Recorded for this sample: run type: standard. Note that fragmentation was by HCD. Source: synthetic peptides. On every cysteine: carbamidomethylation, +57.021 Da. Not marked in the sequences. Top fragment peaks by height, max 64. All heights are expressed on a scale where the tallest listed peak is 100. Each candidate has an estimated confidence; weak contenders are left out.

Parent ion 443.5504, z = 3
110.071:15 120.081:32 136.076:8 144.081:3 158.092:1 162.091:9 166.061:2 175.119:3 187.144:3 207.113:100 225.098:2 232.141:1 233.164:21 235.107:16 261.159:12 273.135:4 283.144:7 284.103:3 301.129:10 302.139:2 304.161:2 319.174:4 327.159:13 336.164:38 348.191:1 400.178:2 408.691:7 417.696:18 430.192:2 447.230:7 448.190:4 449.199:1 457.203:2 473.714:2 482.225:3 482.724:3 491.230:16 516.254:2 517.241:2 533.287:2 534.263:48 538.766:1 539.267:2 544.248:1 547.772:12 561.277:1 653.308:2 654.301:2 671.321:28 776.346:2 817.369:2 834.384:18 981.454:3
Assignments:
Imm-H 110.07
Imm-F 120.08
Imm-Y 136.08
y1-NH3 158.09
y1 175.12
a2 207.11
int(HS) 225.10
y2 232.14
int(FL-CO) 233.16
b2 235.11
int(FL) 261.16
int(YH-CO) 273.14
int(YH) 301.13
y3 319.17
y6-H2O++ 327.16
y6++ 336.16
b3 348.19
y7-H2O++ 408.69
y7++ 417.70
y4 447.23
y8-H2O++ 482.23
y8-H2O++ isotope 482.72
y8++ 491.23
y5-H2O 516.25
y5-NH3 517.24
y5 534.26
y9-H2O++ 538.77
y9++ 547.77
y6-H2O 653.31
y6-NH3 654.30
y6 671.32
y7 834.38
y8 981.45
ID: SFLFYHSQSGR (confidence 0.99)
Monoisotopic mass: 1327.6309 Da | Mass error: -1.2 ppm | Backbone bonds with an ion: 9 of 10 | Residues whose order the peaks leave open: S1-F2